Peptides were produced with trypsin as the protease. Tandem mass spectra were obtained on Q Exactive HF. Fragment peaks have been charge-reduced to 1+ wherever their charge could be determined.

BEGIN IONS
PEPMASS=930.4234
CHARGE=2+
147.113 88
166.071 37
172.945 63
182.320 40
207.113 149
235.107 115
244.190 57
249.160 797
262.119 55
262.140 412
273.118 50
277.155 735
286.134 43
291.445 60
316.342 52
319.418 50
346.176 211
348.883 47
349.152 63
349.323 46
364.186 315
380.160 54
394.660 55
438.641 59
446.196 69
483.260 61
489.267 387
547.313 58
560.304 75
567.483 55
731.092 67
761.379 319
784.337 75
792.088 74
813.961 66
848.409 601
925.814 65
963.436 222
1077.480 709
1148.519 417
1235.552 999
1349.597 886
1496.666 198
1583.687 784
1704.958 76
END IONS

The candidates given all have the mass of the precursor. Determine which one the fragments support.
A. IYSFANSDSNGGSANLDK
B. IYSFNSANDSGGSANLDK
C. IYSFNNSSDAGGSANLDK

(B)

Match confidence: 99%
Ions assigned: 1235.552 y13 | 1349.597 y14 | 249.160 a2 | 1583.687 y16 | 277.155 b2 | 1077.480 y11 | 848.409 y9 | 1148.519 y12 | 262.140 y2 | 489.267 y4 | 761.379 y8 | 364.186 b3 | 963.436 y10 | 346.176 b3-H2O | 1496.666 y15 | 207.113 internal-SF-CO | 235.107 internal-SF | 147.113 y1 | 560.304 y5 | 349.152 internal-SFN | 262.119 internal-FN | 273.118 internal-NSA